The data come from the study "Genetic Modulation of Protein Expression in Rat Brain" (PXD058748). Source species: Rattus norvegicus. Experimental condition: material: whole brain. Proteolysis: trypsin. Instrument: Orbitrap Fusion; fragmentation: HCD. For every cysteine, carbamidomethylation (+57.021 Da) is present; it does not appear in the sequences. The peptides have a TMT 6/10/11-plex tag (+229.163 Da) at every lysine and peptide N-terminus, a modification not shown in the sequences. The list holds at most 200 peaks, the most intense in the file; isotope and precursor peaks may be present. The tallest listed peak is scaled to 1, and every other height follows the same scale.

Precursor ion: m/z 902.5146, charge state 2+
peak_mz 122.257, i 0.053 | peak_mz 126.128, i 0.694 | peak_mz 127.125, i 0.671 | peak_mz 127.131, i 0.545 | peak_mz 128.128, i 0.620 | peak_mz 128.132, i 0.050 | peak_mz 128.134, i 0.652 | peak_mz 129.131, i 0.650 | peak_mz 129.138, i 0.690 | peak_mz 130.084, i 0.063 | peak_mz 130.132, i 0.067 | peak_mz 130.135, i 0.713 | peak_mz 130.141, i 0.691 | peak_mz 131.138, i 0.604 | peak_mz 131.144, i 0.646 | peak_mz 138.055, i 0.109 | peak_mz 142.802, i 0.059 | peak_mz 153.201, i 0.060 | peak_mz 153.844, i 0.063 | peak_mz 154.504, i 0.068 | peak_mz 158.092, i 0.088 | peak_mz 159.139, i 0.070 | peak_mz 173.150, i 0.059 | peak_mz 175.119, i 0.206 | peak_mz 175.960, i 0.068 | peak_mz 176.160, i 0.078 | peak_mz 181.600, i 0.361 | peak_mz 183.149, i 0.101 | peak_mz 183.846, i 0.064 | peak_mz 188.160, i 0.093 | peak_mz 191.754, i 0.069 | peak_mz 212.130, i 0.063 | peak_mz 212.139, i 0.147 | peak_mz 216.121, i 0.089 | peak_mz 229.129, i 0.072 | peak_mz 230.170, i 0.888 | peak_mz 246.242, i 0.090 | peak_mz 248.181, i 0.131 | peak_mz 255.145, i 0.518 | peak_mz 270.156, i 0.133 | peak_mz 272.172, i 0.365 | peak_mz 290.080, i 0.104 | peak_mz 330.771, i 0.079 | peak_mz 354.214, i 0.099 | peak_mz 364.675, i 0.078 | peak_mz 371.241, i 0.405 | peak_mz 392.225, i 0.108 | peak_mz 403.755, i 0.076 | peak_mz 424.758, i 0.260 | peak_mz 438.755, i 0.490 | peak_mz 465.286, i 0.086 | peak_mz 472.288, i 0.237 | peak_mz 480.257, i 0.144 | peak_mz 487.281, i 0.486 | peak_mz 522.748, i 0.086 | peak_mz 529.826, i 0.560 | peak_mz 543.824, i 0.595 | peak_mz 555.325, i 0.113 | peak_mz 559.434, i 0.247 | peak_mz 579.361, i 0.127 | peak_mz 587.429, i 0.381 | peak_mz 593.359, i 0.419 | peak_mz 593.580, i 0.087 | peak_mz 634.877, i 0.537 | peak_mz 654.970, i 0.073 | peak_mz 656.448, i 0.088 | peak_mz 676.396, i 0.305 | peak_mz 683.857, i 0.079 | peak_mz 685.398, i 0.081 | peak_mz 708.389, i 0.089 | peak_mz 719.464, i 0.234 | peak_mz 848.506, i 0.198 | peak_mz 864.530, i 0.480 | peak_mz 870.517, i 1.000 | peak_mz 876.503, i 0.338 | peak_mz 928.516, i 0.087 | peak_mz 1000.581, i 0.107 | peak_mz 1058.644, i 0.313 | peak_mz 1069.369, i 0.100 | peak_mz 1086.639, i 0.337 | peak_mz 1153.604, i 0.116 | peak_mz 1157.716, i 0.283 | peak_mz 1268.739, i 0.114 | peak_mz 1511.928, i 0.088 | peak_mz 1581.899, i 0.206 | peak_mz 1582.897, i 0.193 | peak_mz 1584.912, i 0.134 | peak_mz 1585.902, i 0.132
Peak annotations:
175.119: y1
272.172: y2
371.241: y3
472.288: y4
587.429: b1
876.503: b3
1086.639: b5
543.824: b5²⁺
593.359: b6²⁺
158.092: y1-NH3
255.145: y2-NH3
354.214: y3-NH3
555.325: y5-CH4SO
864.530: y8-CH4SO
1153.604: y10-CH4SO
1268.739: b7-CH4SO
708.389: b8-H2O²⁺
559.434: a1
719.464: a2
848.506: a3
1058.644: a5
870.517: precursor-CH4SO²⁺
230.170: tag ion
126.128: tag reporter
127.125: tag reporter
127.131: tag reporter
128.128: tag reporter
128.132: tag reporter
128.134: tag reporter
129.131: tag reporter
129.138: tag reporter
130.132: tag reporter
130.135: tag reporter
130.141: tag reporter
131.138: tag reporter
131.144: tag reporter
Peptide: KCEPIVM(ox)TVPR (prob. 99%)
PTMs: oxidation on M7
Elemental formula: C73[13C]8H140N18[15N]2O21S2
Monoisotopic mass: 1803.0152 Da
Cleavages seen: 8 of 10
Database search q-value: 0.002
Precursor neutral mass: 1803.015 Da
Residues the ladder does not order: C2-E3, P4-I5